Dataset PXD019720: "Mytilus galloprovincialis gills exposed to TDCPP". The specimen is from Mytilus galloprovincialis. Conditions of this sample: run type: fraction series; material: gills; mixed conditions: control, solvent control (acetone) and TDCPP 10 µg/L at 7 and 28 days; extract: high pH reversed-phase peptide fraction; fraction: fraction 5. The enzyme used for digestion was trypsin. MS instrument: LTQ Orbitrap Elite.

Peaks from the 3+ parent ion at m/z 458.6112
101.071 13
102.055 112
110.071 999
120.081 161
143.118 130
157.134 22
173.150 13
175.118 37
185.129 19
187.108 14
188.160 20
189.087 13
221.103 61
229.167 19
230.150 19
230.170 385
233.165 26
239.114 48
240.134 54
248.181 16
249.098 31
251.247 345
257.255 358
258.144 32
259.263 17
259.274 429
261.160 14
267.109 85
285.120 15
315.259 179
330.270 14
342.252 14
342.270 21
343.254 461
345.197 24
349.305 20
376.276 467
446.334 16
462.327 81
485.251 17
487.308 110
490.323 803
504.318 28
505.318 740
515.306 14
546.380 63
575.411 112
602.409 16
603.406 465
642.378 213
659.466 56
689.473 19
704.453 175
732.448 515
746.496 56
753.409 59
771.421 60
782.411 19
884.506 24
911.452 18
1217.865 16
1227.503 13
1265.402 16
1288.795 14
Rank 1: [+229.1629]-IFLEHEK[+229.1629]
Posterior probability: 0.99
Mods: a TMT 6/10/11-plex tag on the N-terminus and a TMT 6/10/11-plex tag on K7
Molecular formula: C59[13C]8H106N12[15N]2O16
Calculated monoisotopic mass: 1372.8120 Da
Precursor mass error: -0.2 ppm
Explained intensity: 75%
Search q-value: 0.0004
Species: Mytilus galloprovincialis
Matched peaks: 110.07 [H immonium], 490.32 [b2], 505.32 [y2], 732.45 [b4], 376.28 [y1], 603.41 [b3], 343.25 [b1], 230.17 [whole tag], 642.38 [y3], 315.26 [a1], 704.45 [a4], 120.08 [F immonium], 102.06 [E immonium], 575.41 [a3], 487.31 [y2-H2O], 267.11 [internal EH], 462.33 [a2], 771.42 [y4], 753.41 [y4-H2O], 239.11 [internal EH-CO], 249.10 [internal EH-H2O], 233.17 [internal FL-CO], 884.51 [y5], 261.16 [internal FL]